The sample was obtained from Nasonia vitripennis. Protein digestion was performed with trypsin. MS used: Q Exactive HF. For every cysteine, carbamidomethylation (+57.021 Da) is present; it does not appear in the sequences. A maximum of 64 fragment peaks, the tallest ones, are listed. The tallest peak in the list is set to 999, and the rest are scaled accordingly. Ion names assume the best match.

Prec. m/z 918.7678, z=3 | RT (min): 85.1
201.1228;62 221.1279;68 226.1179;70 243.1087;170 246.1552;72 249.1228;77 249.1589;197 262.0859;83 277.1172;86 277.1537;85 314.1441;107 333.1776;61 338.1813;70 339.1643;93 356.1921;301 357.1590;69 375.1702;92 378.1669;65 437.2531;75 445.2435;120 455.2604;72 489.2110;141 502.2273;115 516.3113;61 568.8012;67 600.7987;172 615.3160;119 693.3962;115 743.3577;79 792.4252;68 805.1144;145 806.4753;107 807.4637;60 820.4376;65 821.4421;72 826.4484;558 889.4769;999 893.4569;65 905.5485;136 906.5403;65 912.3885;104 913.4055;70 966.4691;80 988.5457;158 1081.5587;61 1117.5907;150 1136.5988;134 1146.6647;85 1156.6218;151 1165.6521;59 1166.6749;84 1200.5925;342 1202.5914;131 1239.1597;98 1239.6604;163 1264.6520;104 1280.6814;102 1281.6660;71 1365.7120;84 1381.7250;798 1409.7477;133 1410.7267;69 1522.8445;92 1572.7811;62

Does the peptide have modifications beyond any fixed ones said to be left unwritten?
No, none.

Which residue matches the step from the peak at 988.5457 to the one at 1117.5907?
The gap is 129.0450, which matches glutamate (E), residue mass 129.0426.

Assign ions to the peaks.
516.3113 y4, 792.4252 y6, 889.4769 y7, 445.2435 y7++, 988.5457 y8, 1117.5907 y9, 1264.6520 y10, 1365.7120 y11, 262.0859 b2, 375.1702 b3, 489.2110 b4, 912.3885 b7, 357.1590 b3-H2O, 378.1669 internal TFE, 502.2273 internal PFEQ, 615.3160 internal PFEQI

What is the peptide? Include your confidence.
1. CTLNPYYNESFTFEVPFEQIQK | confident, 99%

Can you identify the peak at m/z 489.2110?
At m/z 489.2110: b4, corresponding to the first 4 residues (CTLN), charge 1+.

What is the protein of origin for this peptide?
C2 domain-containing protein (A0A7M7IM20), residues 370 to 391 (not unique: other genes encoding it, 7).

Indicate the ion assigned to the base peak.
For m/z 889.4769, the assignment is y7: the last 7 residues (PFEQIQK), charge 1+.